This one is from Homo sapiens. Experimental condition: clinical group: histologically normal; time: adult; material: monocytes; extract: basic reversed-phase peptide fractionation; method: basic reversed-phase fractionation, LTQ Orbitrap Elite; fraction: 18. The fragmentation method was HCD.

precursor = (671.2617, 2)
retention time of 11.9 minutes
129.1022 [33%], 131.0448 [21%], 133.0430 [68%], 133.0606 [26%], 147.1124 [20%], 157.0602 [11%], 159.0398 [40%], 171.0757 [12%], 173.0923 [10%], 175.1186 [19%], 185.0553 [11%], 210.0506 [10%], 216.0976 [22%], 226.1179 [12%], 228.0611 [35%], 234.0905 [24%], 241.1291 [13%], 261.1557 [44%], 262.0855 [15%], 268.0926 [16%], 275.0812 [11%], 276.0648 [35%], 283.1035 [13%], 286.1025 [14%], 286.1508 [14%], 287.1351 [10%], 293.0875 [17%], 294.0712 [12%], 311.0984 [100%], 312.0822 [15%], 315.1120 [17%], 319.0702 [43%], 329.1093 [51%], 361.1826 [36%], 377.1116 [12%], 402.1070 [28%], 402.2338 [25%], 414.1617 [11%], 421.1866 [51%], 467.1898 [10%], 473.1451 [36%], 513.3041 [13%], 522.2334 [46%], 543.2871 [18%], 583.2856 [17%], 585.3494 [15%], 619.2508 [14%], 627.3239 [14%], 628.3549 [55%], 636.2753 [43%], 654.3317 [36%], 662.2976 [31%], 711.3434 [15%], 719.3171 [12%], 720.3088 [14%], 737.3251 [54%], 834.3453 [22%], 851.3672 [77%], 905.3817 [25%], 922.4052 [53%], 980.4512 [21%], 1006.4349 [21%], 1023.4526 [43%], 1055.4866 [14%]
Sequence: [Carbamyl]-DC[Carbamidomethyl]TANTNTC[Carbamidomethyl]NK, probability 0.99
Modifications: carbamylation on the N-terminus, carbamidomethylation on C2 and carbamidomethylation on C9
Chemical formula: C48H80N18O23S2
Calculated mass: 1340.5085 Da
Explained intensity: 52%
Bonds covered: 10 of 10
Source protein: Protein disulfide-isomerase A3 (PDIA3, P30101)
Residues the ladder does not order: none
Fragment assignments:
147.11  y1
261.16  y2
421.19  y3
522.23  y4
636.28  y5
737.33  y6
851.37  y7
922.41  y8
1023.45  y9
159.04  b1
319.07  b2
129.10  y1-18
619.25  y5-17
719.32  y6-18
834.35  y7-17
905.38  y8-17
1006.43  y9-17
402.11  b3-18
473.15  b4-18
131.04  a1
173.09  TA internal
216.10  NT internal
234.09  C[Carbamidomethyl]T-28 internal
262.09  C[Carbamidomethyl]T internal
275.08  C[Carbamidomethyl]N internal
287.14  TAN internal
133.04  imm(C(cam))